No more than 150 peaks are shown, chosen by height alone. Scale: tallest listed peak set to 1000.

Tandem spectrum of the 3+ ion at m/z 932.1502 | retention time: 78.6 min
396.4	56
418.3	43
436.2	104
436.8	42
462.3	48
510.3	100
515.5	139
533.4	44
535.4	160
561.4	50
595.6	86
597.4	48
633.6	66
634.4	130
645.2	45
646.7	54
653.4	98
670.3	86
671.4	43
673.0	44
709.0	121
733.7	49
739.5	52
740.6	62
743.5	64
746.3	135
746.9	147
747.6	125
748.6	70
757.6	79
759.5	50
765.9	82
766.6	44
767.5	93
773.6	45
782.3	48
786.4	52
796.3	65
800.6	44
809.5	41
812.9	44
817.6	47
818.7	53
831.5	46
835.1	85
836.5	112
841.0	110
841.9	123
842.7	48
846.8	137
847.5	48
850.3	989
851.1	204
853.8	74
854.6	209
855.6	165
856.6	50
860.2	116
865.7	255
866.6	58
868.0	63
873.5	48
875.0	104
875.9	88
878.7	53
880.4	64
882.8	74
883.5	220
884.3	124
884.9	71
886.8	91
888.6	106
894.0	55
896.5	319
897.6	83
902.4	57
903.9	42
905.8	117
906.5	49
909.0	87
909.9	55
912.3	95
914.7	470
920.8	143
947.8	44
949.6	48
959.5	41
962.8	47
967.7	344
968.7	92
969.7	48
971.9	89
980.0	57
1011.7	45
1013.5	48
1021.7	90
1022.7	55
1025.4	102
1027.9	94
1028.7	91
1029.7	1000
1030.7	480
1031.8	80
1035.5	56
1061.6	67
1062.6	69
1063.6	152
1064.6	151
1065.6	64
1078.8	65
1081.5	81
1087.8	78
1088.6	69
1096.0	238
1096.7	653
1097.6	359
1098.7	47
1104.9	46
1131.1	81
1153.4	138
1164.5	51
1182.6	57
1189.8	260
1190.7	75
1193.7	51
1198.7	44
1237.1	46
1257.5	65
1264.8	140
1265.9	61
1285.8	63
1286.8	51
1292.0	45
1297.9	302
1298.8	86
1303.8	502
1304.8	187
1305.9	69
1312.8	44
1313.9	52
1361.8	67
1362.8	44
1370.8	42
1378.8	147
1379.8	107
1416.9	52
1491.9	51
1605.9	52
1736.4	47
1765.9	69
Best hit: SLSSDDK[Label:13C(6)15N(2)]IIEPANINC[Carbamidomethyl]PGQIVVSGHK[Label:13C(6)15N(2)]
Posterior probability: 99%
Competing matches: none close
Chemical formula: C106[13C]12H196N30[15N]4O41S; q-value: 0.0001; Precursor neutral mass: 2793.429 Da
Peak labels: {"418.3": "y(4)-H2O", "436.2": "y(4)", "515.5": "y(10)++", "535.4": "y(5)", "595.6": "y(11)++", "634.4": "y(6)", "709.0": "y(13)++", "747.6": "y(7)", "748.6": "y(7) isotope", "765.9": "y(14)++", "836.5": "b(8)-H2O or y(23)+++", "841.0": "y(16)-H2O++", "850.3": "y(16)++", "854.6": "b(8)", "865.7": "y(24)+++", "883.5": "b(16)++", "914.7": "y(17)++", "949.6": "b(9)-H2O", "967.7": "b(9)", "968.7": "b(9) isotope", "1011.7": "y(10)-H2O", "1027.9": "y(19)++", "1029.7": "y(10)", "1030.7": "y(10) isotope", "1081.5": "b(20)++", "1096.0": "y(20)++", "1096.7": "b(10)", "1097.6": "b(10) isotope", "1153.4": "y(21)++", "1189.8": "y(11)", "1190.7": "y(11) isotope", "1193.7": "b(11)", "1264.8": "b(12)", "1265.9": "b(12) isotope", "1297.9": "y(24)++", "1303.8": "y(12)", "1304.8": "y(12) isotope", "1378.8": "b(13)", "1379.8": "b(13) isotope", "1416.9": "y(13)", "1491.9": "b(14)", "1605.9": "b(15)", "1765.9": "b(16)"}

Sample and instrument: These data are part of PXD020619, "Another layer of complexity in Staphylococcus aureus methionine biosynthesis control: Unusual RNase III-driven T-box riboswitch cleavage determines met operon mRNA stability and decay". Origin (species): Staphylococcus aureus subsp. aureus str. Newman. The protein sample was treated with trypsin for digestion. How were the ions fragmented? By CID. Fragments were measured at unit resolution, so match them within 0.5 m/z.